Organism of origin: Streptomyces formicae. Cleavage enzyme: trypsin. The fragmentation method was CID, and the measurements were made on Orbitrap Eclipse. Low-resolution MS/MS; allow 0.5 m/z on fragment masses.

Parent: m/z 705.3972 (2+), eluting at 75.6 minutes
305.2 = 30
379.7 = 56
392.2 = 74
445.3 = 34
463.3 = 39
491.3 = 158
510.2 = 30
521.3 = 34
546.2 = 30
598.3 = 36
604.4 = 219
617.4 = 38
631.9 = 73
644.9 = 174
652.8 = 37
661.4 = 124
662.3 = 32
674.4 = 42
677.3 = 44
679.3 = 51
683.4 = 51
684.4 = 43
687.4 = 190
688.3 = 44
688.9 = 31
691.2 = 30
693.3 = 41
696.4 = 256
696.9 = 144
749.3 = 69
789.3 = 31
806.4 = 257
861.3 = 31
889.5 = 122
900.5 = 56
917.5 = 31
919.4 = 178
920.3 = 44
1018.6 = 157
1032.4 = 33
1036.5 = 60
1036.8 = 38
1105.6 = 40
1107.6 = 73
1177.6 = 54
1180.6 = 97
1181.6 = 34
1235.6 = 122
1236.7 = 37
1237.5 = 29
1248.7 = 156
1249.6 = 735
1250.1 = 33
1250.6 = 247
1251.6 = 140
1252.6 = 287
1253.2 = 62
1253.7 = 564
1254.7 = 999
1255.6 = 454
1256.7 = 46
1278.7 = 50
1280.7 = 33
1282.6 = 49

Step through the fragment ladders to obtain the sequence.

The precursor at m/z 705.3972 with charge 2+ has a neutral mass of 1408.780 Da.

y series, read from the C-terminus, beginning at water plus a proton (19.018):
y(n) 521.3: +502.3 = an unread stretch
y(n) 749.3: +228.0 = a gap that may be D + L/I, or E + V, or M + P, or N + N (this step gives no order)
y(n) 806.4: +57.1 = G
y(n) 919.4: +113.0 = L/I
y(n) 1018.6: +99.2 = V
From the last y ion to the intact peptide (MH+): 391.2 = S with the terminal +304.21

b series, reading in from the N-terminus, initial value a proton (1.007):
b1 392.2: +391.2 = S with the terminal +304.21
b2 491.3: +99.1 = V
b3 604.4: +113.1 = L/I
b4 661.4: +57.0 = G
b6 889.5: +228.1 = a gap that may be D + L/I, or E + V, or M + P, or N + N (this step gives no order)
b7 1036.5: +147.0 = F
b8 1107.6: +71.1 = A
b9 1235.6: +128.0 = Q
Gap from the last b ion to MH+ - H2O: 156.2 = R

These steps get as far as (tmtpro)-SVLG<228.1>FAQR, leaving the gaps open. Mass does not tell L from I, so L stands for either.

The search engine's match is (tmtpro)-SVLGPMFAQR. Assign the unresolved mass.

228.1 Da is PM, whose residues add up to 228.093.
Total: 1408.782 Da calculated, 1408.780 Da from the precursor.

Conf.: firm, 99%
Labelled peaks: 392.2 b1; 463.3 a2; 491.3 b2; 521.3 y4; 604.4 b3; 661.4 b4; 662.3 b4 M+1; 696.4 parent-H2O^2; 749.3 y6; 789.3 y7-NH3; 806.4 y7; 889.5 b6; 919.4 y8; 920.3 y8 M+1; 1018.6 y9; 1036.5 b7; 1107.6 b8; 1235.6 b9; 1236.7 b9 M+1